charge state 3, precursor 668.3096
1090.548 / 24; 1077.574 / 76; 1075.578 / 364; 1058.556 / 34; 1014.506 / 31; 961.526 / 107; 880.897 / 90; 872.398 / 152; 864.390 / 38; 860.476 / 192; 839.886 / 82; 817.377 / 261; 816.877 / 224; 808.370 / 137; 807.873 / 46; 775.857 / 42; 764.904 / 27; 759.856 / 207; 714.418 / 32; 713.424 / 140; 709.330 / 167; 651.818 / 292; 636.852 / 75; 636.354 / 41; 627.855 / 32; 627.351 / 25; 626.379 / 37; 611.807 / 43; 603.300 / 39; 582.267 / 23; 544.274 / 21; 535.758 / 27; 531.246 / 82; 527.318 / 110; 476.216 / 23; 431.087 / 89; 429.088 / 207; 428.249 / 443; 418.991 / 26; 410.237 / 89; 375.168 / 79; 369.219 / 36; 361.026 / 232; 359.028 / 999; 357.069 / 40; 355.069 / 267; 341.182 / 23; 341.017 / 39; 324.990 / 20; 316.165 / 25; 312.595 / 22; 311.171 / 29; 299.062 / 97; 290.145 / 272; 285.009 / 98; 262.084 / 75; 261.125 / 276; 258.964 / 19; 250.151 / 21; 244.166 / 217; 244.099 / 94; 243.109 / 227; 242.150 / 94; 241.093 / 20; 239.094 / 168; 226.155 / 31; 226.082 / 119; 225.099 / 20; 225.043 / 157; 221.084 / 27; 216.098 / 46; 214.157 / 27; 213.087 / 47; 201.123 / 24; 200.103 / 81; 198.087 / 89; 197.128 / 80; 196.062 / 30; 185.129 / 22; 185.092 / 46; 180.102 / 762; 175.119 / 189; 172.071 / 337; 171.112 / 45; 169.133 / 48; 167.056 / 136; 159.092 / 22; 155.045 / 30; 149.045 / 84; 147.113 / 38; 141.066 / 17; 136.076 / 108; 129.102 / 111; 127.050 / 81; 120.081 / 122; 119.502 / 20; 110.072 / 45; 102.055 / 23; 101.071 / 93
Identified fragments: 172.071: b2; 651.818: y10^2; 290.145: y2; 817.377: y13^2 M+1; 243.109: b3; 816.877: y13^2; 759.856: y12^2; 175.119: y1; 709.330: y11^2; 872.398: y14-NH3^2; 808.370: y13-NH3^2; 226.082: b3-NH3; 242.150: int(GAI); 101.071: imm. Q; 531.246: y7^2; 807.873: y13-H2O^2; 155.045: b2-NH3; 159.092: imm. W; 225.099: b3-H2O
Putative peptide: GNAQNTDGAIWQWRDDR
Chance of being right: 99%
Alternatives: none close
Modifications: none | Molecular formula: C84H123N29O29 | Monoisotopic mass: 2001.9041 Da | Precursor error: +1.4 ppm | Share of listed intensity explained: 27% | Source protein: E3 ubiquitin-protein ligase TRIP12 (Trip12, G5E870) | Taxon: Mus musculus

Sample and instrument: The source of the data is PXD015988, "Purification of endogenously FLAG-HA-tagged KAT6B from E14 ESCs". Source species: Mus musculus. Sample details: strain: E14 embryonic stem cells; material: nuclear extract; genotype: endogenous N-terminal FLAG-HA-tagged Kat6b; treatment: FLAG affinity purification, bait KAT6B; extract: anti-FLAG pull-down eluate, in-gel trypsin digest. Digest: trypsin. Instrument: Orbitrap Fusion Lumos (fragmentation by HCD).